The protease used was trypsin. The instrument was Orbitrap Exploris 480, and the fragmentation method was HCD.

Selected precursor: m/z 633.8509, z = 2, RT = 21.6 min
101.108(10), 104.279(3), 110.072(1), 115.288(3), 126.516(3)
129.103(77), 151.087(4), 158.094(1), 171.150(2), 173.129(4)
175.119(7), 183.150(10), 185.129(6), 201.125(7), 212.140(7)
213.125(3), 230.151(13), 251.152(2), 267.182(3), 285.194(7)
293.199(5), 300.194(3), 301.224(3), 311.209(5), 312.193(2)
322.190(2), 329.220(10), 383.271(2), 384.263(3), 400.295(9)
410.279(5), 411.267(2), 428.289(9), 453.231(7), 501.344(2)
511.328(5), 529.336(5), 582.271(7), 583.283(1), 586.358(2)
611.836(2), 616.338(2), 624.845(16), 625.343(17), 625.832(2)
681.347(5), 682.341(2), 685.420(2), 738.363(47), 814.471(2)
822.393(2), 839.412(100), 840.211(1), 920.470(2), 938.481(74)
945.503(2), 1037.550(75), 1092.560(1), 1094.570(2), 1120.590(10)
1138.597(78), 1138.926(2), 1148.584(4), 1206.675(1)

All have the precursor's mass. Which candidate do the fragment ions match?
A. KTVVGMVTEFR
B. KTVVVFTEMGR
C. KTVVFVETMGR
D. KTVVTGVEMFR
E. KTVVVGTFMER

D.

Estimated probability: 0.99
Explained peaks: 175.119: y1, 322.190: y2, 453.231: y3, 582.271: y4, 681.347: y5, 738.363: y6, 839.412: y7, 938.481: y8, 1037.550: y9, 1138.597: y10, 230.151: b2, 329.220: b3, 428.289: b4, 529.336: b5, 586.358: b6, 814.471: b8, 945.503: b9, 158.094: y1-NH3, 822.393: y7-NH3, 920.470: y8-H2O, 1120.590: y10-H2O, 212.140: b2-H2O, 213.125: b2-NH3, 311.209: b3-H2O, 312.193: b3-NH3, 410.279: b4-H2O, 511.328: b5-H2O, 101.108: a1, 301.224: a3, 400.295: a4, 501.344: a5, 624.845: parent-H2O 2+, 625.343: parent-NH3 2+, 173.129: int(TV-CO), 201.125: int(TV), 300.194: int(TVV)